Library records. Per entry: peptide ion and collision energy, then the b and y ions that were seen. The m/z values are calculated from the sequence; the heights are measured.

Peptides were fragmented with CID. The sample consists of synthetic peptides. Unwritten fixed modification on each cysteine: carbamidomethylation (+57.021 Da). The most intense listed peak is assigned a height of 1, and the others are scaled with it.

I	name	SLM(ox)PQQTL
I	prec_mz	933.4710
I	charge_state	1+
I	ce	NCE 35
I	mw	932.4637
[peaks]
361.208	0.02 = y3
573.270	0.04 = b5
586.320	1.00 = y5
701.329	0.23 = b6
733.355	0.24 = y6
802.376	0.33 = b7
$$$$

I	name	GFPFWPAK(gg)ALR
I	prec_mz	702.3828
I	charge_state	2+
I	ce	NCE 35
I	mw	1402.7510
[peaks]
359.240	0.01 = y3
449.218	0.02 = b4
478.277	0.03 = y7++
600.338	1.00 = y9++
635.298	0.18 = b5
672.415	0.01 = y5
673.872	0.02 = y10++
769.468	0.38 = y6
955.547	0.10 = y7
1045.525	0.01 = b8
1102.616	0.02 = y8
1199.668	0.01 = y9
$$$$

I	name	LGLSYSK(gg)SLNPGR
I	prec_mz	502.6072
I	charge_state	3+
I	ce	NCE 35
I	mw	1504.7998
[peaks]
165.100	0.01 = y3++
171.113	0.06 = b2
175.119	0.02 = y1
222.122	0.03 = y4++
232.140	0.01 = y2
278.664	0.04 = y5++
284.197	0.08 = b3
322.180	0.03 = y6++
329.193	0.53 = y3
371.229	0.08 = b4
432.235	0.06 = b7++
443.236	1.00 = y4
475.751	0.04 = b8++
486.765	0.22 = y8++
532.293	0.17 = b9++
534.292	0.11 = b5
556.320	0.12 = y5
568.296	0.26 = y9++
589.314	0.21 = b10++
611.812	0.55 = y10++
621.324	0.05 = b6
637.841	0.01 = b11++
643.352	0.19 = y6
668.354	0.37 = y11++
696.865	0.54 = y12++
863.462	0.04 = b7
950.494	0.04 = b8
1063.578	0.01 = b9
$$$$

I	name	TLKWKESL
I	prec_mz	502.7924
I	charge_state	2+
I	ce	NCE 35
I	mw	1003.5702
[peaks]
215.139	0.16 = b2
219.134	0.10 = y2
343.234	0.05 = b3
348.177	0.02 = y3
393.729	0.05 = b6++
395.727	1.00 = y6++
437.245	0.23 = b7++
452.269	0.15 = y7++
476.271	0.17 = y4
529.313	0.13 = b4
657.408	0.06 = b5
662.351	0.62 = y5
786.451	0.09 = b6
790.446	0.69 = y6
873.483	0.05 = b7
$$$$

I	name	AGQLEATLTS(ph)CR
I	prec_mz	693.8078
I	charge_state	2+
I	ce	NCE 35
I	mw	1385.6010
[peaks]
257.124	0.09 = b3
335.150	0.18 = y2
370.208	0.19 = b4
409.167	0.02 = y6++
444.686	0.02 = y7++
499.251	0.32 = b5
502.148	0.42 = y3
509.207	0.10 = y8++
565.749	0.15 = y9++
570.288	0.30 = b6
603.196	0.48 = y4
629.779	1.00 = y10++
658.289	0.22 = y11++
671.336	0.50 = b7
716.280	0.24 = y5
784.420	0.30 = b8
817.327	0.38 = y6
885.468	0.29 = b9
888.365	0.36 = y7
1017.407	0.24 = y8
1130.491	0.12 = y9
1212.497	0.04 = b11
1258.550	0.04 = y10
$$$$

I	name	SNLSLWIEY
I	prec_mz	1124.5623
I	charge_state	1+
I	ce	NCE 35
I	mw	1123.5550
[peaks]
424.208	0.02 = y3
515.282	0.05 = b5
610.287	0.27 = y4
701.362	0.49 = b6
723.371	0.06 = y5
810.403	0.04 = y6
814.446	1.00 = b7
923.487	0.04 = y7
943.488	0.99 = b8
$$$$

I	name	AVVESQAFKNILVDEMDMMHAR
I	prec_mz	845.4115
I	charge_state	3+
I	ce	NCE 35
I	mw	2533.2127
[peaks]
246.156	0.02 = y2
270.181	0.06 = b3
323.152	0.06 = y5++
380.665	0.02 = y6++
383.215	0.14 = y3
399.224	0.10 = b4
446.185	0.06 = y7++
480.761	0.04 = b9++
486.256	0.08 = b5
510.707	0.08 = y8++
514.255	0.26 = y4
537.783	0.14 = b10++
568.220	0.14 = y9++
594.325	0.40 = b11++
614.314	0.12 = b6
617.754	0.16 = y10++
645.296	0.36 = y5
650.867	0.40 = b12++
674.296	0.18 = y11++
685.352	0.24 = b7
700.401	0.56 = b13++
730.838	0.38 = y12++
757.914	0.18 = b14++
760.323	1.00 = y6
822.436	0.54 = b15++
832.420	0.26 = b8
851.907	0.08 = y14++
887.956	0.22 = b16++
891.363	0.50 = y7
925.442	0.32 = y15++
945.469	0.26 = b17++
960.515	0.22 = b9
960.960	0.20 = y16++
1010.990	0.06 = b18++
1020.406	0.26 = y8
1024.989	0.18 = y17++
1068.505	0.42 = y18++
1074.558	0.46 = b10
1076.510	0.14 = b19++
1133.027	0.36 = y19++
1135.433	0.90 = y9
1145.039	0.56 = b20++
1180.558	0.36 = b21++
1182.561	0.36 = y20++
1187.642	0.40 = b11
1232.095	0.04 = y21++
1234.501	0.54 = y10
1300.726	0.18 = b12
1347.585	0.18 = y11
1399.794	0.18 = b13
1514.821	0.14 = b14
$$$$

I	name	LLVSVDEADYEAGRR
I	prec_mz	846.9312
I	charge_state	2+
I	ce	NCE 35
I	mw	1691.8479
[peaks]
326.244	0.02 = b3
388.242	0.01 = y3
413.276	0.04 = b4
433.709	0.02 = y7++
459.279	0.11 = y4
469.228	0.04 = y8++
512.344	0.03 = b5
533.749	0.54 = y9++
588.321	0.02 = y5
591.263	0.04 = y10++
627.371	0.04 = b6
640.797	0.03 = y11++
684.313	0.09 = y12++
733.847	0.14 = y13++
751.385	1.00 = y6
756.414	0.03 = b7
759.875	0.01 = b14++
790.389	0.04 = y14++
827.451	0.03 = b8
866.411	0.03 = y7
937.449	0.09 = y8
942.478	0.22 = b9
1066.491	0.15 = y9
1181.518	0.04 = y10
1234.584	0.01 = b11
1367.619	0.02 = y12
1518.743	0.08 = b14
$$$$

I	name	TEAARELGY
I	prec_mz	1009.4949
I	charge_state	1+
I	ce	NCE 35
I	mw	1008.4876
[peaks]
302.135	0.03 = b3
373.172	0.01 = b4
481.229	0.01 = y4
529.273	0.15 = b5
637.330	0.04 = y5
658.315	0.11 = b6
708.367	0.05 = y6
771.400	0.08 = b7
779.405	1.00 = y7
828.421	0.15 = b8
908.447	0.03 = y8
$$$$

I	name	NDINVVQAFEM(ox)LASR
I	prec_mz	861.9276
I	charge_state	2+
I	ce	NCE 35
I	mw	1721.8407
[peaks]
262.151	0.12 = y2
333.188	0.12 = y3
343.161	0.14 = b3
446.272	0.11 = y4
457.204	0.07 = b4
556.273	0.45 = b5
593.308	0.20 = y5
655.341	0.29 = b6
690.851	0.03 = y12++
722.350	0.31 = y6
747.393	0.09 = y13++
783.400	0.13 = b7
854.437	0.04 = b8
869.419	0.25 = y7
940.456	0.57 = y8
1001.505	0.12 = b9
1068.514	0.91 = y9
1130.548	0.08 = b10
1167.583	1.00 = y10
1266.651	0.14 = y11
1277.583	0.07 = b11
1380.694	0.29 = y12
1390.667	0.13 = b12
1461.704	0.31 = b13
1548.736	0.07 = b14
$$$$